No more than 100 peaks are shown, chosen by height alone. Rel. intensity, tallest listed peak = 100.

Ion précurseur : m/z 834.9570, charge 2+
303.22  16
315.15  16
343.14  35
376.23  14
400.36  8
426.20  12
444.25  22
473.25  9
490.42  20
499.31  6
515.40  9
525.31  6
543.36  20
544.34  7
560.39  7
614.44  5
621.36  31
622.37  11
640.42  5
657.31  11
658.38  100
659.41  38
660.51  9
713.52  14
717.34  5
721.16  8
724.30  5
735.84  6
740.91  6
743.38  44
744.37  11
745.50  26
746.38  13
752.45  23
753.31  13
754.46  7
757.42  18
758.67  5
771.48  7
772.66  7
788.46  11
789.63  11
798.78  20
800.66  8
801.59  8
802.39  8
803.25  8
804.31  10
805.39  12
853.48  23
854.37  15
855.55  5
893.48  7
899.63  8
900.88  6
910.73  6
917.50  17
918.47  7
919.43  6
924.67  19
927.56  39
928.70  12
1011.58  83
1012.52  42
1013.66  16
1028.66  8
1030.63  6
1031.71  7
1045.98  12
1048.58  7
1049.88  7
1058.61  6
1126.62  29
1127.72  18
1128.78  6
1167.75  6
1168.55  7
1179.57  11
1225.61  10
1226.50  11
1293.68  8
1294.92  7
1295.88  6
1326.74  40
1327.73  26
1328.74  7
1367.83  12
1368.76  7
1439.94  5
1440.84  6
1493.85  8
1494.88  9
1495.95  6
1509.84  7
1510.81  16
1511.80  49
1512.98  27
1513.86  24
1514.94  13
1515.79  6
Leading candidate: (tmt)-ITVDSATMMNK(tmt) (very high)
Molecular formula: C65[13C]8H127N15[15N]2O22S2
Explained intensity: 53%
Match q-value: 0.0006
Order not fixed by the main ion series: none
Matched peaks:
343.14: b1
376.23: y1
444.25: b2
473.25: y2-NH3
490.42: y2
515.40: a3
525.31: b3-H2O
543.36: b3
544.34: b3 isotope
621.36: y3
622.37: y3 isotope
640.42: b4-H2O
658.38: b4
659.41: b4 isotope
745.50: b5
746.38: b5 isotope
752.45: y4
753.31: y4 isotope
788.46: a6
853.48: y5
854.37: y5 isotope
899.63: b7-H2O
917.50: b7
918.47: b7 isotope
924.67: y6
1011.58: y7
1012.52: y7 isotope
1030.63: b8-H2O
1048.58: b8
1126.62: y8
1127.72: y8 isotope
1179.57: b9
1225.61: y9
1293.68: b10
1326.74: y10
1327.73: y10 isotope

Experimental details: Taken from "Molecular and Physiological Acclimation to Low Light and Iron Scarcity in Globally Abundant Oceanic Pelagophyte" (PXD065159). The sample comes from Pelagomonas calceolata. Conditions of this sample: strain: CCMP1756; material: cells; medium: Aquil synthetic seawater; mixed conditions: iron replete, deplete and resupply at high and low light, day and night, plus pooled reference; fraction: 4. Proteolysis was carried out with trypsin. The peptide ions were fragmented by CID; the mass spectrometer was LTQ Orbitrap Velos. MS2 resolution: low (0.5 m/z tolerance).